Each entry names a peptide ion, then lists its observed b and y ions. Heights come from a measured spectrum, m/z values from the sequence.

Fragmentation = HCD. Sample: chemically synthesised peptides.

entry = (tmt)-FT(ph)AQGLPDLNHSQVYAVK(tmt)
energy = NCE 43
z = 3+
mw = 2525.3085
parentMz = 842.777
m/z (Th)|Relative intensity|label
376.28|999|y(1)
377.24|290|b(1)
475.34|509|y(2)
546.38|470|y(3)
558.25|50|b(2)
629.29|50|b(3)
709.44|500|y(4)
757.35|80|b(4)
808.51|140|y(5)
814.37|150|b(5)
927.45|130|b(6)
936.57|80|y(6)
1023.60|120|y(7)
1139.53|40|b(8)

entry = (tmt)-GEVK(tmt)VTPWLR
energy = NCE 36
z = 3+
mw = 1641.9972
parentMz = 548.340
m/z (Th)|Relative intensity|label
175.12|999|y(1)
287.19|40|b(1)
288.20|50|y(2)
416.23|150|b(2)
436.78|270|b(4)++
474.28|10|y(3)
486.32|320|b(5)++
536.84|859|b(6)++
564.86|60|y(7)++
571.34|170|y(4)
585.37|40|b(7)++
614.39|190|y(8)++
672.38|80|y(5)
678.41|539|b(8)++
678.91|390|y(9)++
734.95|300|b(9)++
771.45|70|y(6)
872.56|20|b(4)
971.63|20|b(5)
1072.68|30|b(6)

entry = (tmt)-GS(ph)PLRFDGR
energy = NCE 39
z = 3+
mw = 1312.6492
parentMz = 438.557
m/z (Th)|Relative intensity|label
175.12|130|y(1)
232.14|999|y(2)
247.62|20|y(4)++
287.19|140|b(1)
325.67|60|y(5)++
347.17|100|y(3)
382.21|20|y(6)++
410.72|20|b(5)++
430.74|290|y(7)++
454.19|50|b(2)
494.24|230|y(4)
541.77|20|b(7)++

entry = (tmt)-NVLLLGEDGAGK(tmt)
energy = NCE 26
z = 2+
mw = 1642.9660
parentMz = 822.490
m/z (Th)|Relative intensity|label
344.21|270|b(1)
376.28|110|y(1)
433.30|180|y(2)
443.28|559|b(2)
504.33|60|y(3)
556.37|639|b(3)
561.36|999|y(4)
669.45|819|b(4)
676.38|260|y(5)
782.53|769|b(5)
805.43|160|y(6)
839.56|140|b(6)
862.45|999|y(7)
968.60|160|b(7)
975.53|599|y(8)
1083.62|639|b(8)
1088.61|410|y(9)
1140.65|40|b(9)
1201.70|350|y(10)
1211.68|100|b(10)
1268.70|40|b(11)
1300.77|120|y(11)

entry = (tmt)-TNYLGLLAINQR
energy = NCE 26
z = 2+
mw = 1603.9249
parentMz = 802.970
m/z (Th)|Relative intensity|label
175.12|999|y(1)
331.22|473|b(1)
417.22|263|y(3)
445.26|421|b(2)
530.30|263|y(4)
601.34|421|y(5)
608.32|631|b(3)
714.43|526|y(6)
721.41|999|b(4)
778.43|421|b(5)
884.53|894|y(8)
891.51|631|b(6)
997.62|736|y(9)
1004.60|579|b(7)
1075.63|736|b(8)
1160.68|263|y(10)
1188.72|315|b(9)
1274.72|579|y(11)
1302.76|210|b(10)
1430.82|315|b(11)

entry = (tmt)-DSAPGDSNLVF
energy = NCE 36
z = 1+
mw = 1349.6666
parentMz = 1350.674
m/z (Th)|Relative intensity|label
345.20|529|b(1)
432.23|959|b(2)
503.27|999|b(3)
600.32|80|b(4)
657.34|100|b(5)
772.37|859|b(6)
848.41|40|y(8)
859.40|160|b(7)
973.44|649|b(8)
1086.53|180|b(9)
1185.59|40|b(10)